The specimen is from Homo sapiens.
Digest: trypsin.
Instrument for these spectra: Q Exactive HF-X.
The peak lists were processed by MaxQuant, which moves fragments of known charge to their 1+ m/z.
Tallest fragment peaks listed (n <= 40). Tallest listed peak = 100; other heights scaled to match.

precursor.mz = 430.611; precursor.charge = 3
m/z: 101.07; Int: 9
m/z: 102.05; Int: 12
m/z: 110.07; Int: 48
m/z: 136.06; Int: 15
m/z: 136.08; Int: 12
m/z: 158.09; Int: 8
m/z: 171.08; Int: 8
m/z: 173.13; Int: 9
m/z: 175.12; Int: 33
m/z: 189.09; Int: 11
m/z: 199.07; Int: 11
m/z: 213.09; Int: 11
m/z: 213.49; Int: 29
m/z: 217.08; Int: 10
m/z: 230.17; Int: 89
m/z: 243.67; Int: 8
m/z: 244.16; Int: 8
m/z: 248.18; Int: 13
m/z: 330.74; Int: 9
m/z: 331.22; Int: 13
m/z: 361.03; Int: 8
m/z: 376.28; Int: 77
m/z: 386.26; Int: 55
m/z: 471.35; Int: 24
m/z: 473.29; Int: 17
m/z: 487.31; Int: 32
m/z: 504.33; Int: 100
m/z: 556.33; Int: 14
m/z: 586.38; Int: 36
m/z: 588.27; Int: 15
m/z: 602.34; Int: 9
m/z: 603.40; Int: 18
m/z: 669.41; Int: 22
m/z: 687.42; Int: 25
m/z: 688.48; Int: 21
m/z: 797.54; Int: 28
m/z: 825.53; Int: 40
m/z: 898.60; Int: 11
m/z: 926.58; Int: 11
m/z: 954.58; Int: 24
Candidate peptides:
1) IK[+229.1629]DTVQK[+229.1629] (secure, 99%)
Modifications: a TMT 6/10/11-plex tag on K2 and a TMT 6/10/11-plex tag on K7 | Formula: C52[13C]8H106N12[15N]2O16 | Cleavages seen: 5 of 6 | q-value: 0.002 | Neutral mass: 1288.811 Da | Order taken from the database: I1-K2
Interpreted peaks: [(504.33, "y(2)"), (230.17, "whole tag"), (376.28, "y(1)"), (586.38, "b(3)"), (487.31, "y(2)-17"), (687.42, "b(4)"), (471.35, "b(2)"), (669.41, "b(4)-18"), (603.40, "y(3)"), (101.07, "Imm-Q"), (244.16, "y(2)-17^2+")]